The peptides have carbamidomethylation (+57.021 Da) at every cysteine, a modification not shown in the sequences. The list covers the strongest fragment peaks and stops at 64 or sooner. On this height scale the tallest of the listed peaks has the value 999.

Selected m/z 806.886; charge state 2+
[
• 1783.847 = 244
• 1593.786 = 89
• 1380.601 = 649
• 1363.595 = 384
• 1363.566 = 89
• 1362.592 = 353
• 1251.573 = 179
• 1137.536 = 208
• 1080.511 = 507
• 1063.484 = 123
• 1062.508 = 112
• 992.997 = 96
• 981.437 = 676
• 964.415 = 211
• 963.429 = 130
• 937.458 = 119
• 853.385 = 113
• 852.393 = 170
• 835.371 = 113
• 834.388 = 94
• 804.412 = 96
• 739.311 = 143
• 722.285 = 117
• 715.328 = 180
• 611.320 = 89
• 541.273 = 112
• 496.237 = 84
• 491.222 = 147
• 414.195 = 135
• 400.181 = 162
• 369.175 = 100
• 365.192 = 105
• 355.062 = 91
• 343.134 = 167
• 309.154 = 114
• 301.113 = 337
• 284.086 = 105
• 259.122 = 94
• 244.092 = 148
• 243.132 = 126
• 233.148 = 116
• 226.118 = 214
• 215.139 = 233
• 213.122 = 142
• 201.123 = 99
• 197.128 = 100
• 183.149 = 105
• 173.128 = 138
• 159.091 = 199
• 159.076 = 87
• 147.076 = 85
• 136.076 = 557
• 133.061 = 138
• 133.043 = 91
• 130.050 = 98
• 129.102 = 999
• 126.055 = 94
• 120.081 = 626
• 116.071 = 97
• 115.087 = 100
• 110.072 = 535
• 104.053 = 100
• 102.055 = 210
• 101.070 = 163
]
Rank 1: QVHMDQLEVGNELT
Estimated confidence: 99%
Modified residues: none; Elemental formula: C67H109N19O25S; Share of listed intensity explained: 54%; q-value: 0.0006; Precursor neutral mass: 1611.757 Da; Order not shown by the fragments: Q1-H3, D5-Q6, L13-T14
Fragment assignments:
- 233.148: y2 +LT
- 365.192: b3 +QVH
- 496.237: b4 +M
- 739.311: b6 +DQ
- 852.393: b7 +L
- 981.437: b8 +E
- 491.222: b8^2+
- 1080.511: b9 +V
- 1137.536: b10 +G
- 1251.573: b11 +N
- 1380.601: b12 +E
- 102.055: y1-18
- 215.139: y2-18
- 722.285: b6-17
- 834.388: b7-18
- 835.371: b7-17
- 963.429: b8-18
- 964.415: b8-17
- 1062.508: b9-18
- 1063.484: b9-17
- 1362.592: b12-18
- 1363.595: b12-17
- 101.070: a1
- 243.132: internal LE
- 244.092: internal DQ
- 301.113: internal GNE
- 400.181: internal EVGN
- 414.195: internal GNEL
- 104.053: immonium M
- 110.072: immonium H

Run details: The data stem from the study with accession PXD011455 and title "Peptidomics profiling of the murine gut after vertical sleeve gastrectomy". The analysed material came from Mus musculus. Protease treatment was omitted before the peptides were measured. Mass spectrometer: Q Exactive.